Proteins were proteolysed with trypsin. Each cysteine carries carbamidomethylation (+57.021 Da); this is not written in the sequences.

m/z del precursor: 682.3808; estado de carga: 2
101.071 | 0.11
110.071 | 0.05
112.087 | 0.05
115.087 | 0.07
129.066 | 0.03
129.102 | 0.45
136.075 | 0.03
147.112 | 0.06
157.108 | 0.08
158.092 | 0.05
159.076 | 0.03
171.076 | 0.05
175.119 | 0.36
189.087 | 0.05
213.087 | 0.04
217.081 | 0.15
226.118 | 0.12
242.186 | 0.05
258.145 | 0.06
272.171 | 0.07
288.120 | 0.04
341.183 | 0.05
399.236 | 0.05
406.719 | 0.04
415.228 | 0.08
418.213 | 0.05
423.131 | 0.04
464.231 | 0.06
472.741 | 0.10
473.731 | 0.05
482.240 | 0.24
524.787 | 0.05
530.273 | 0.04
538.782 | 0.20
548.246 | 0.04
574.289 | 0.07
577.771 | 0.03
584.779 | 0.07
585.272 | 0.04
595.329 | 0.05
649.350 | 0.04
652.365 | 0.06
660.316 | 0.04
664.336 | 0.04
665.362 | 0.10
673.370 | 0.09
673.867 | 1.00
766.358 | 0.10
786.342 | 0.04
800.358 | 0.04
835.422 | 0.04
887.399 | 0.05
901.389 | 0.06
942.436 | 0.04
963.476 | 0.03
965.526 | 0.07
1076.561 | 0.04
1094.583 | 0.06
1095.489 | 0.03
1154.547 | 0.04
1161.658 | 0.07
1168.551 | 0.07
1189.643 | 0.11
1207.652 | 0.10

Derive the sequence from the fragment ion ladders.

Taking the precursor at m/z 682.3808 with its charge of 2+, we get a neutral mass of 1362.747 Da.

y series (read from the C-terminus; start 19.018, water plus a proton):
y1 175.119: +156.101 = R
y? 965.526: +790.407 = a stretch of undetermined residues
y? 1094.583: +129.057 = E
y? 1207.652: +113.069 = L/I
From the last y ion to the whole peptide (MH+): 156.10 = R

Start at 1.007 (a proton) and follow the b series from the N-terminus:
b? 399.236: +398.229 = a stretch of undetermined residues
b? 835.422: +436.186 = a stretch of undetermined residues
b? 963.476: +128.054 = Q
b? 1076.561: +113.085 = L/I
b? 1189.643: +113.082 = L/I
Gap between the last b ion and the whole peptide (MH+, less water): 156.10 = R

Together the steps give RLE<gap 436.186>QLLR, with each open stretch written as its mass. Any L could be I.

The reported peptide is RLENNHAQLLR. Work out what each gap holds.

The gap of 436.186 is NNHA, calculated 436.182.
Total: 1362.748 Da calculated, 1362.747 Da from the precursor.

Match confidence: 99%
What each peak is:
175.119: y1 +R
965.526: y8
1094.583: y9 +E
1207.652: y10 +L
399.236: b3 +RLE
835.422: b7
418.213: b7²⁺
963.476: b8 +Q
482.240: b8²⁺
1076.561: b9 +L
538.782: b9²⁺
1189.643: b10 +L
595.329: b10²⁺
157.108: y1-H2O
158.092: y1-NH3
473.731: b8-NH3²⁺
530.273: b9-NH3²⁺
673.370: precursor-H2O²⁺
673.867: precursor-NH3²⁺
101.071: Q immonium
110.071: H immonium
112.087: R-NH3 immonium